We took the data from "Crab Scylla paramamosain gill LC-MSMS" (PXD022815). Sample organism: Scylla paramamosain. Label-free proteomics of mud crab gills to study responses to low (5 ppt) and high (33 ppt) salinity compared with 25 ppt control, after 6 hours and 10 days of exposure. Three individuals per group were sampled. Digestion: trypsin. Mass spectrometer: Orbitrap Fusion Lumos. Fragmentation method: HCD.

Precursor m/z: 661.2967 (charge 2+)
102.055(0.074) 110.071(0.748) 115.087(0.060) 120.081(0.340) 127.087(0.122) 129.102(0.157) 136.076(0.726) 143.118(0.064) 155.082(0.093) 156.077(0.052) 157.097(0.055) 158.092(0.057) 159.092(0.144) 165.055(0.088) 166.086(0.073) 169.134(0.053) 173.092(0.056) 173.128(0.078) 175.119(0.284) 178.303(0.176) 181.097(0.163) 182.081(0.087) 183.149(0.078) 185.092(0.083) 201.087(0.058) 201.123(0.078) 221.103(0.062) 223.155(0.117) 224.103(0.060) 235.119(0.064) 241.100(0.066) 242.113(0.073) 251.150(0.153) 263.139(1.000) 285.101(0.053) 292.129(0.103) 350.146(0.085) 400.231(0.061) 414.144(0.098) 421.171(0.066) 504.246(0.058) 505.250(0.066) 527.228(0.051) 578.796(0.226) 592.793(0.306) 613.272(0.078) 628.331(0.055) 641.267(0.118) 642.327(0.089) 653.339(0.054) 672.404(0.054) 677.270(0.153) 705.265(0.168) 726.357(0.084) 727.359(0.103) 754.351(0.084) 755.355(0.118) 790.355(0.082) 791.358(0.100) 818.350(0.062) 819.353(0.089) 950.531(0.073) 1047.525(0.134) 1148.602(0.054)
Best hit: YQEM(+15.99)HIPGSPF (secure, 99%)
Mods: oxidation on M4; Molecular formula: C60H84N14O18S; Theoretical neutral mass: 1320.5809 Da; Mass error: -1.5 ppm; Explained intensity: 48%; Cleavages seen: 6 of 10; Specificity: one end was not made by the enzyme
Explained peaks:
166.086	y(1) +F
263.139	y(2) +P
504.246	y(5) +PGS
292.129	b(2) +YQ
421.171	b(3) +E
705.265	b(5) +M(+15.99)H
818.350	b(6) +I
641.267	b(5)-CH4SO
754.351	b(6)-CH4SO
677.270	a(5)
790.355	a(6)
224.103	int PGS-H2O
242.113	int PGS
414.144	int EM(+15.99)H
527.228	int EM(+15.99)HI
102.055	Imm-E
110.071	Imm-H
120.081	Imm-F
136.076	Imm-Y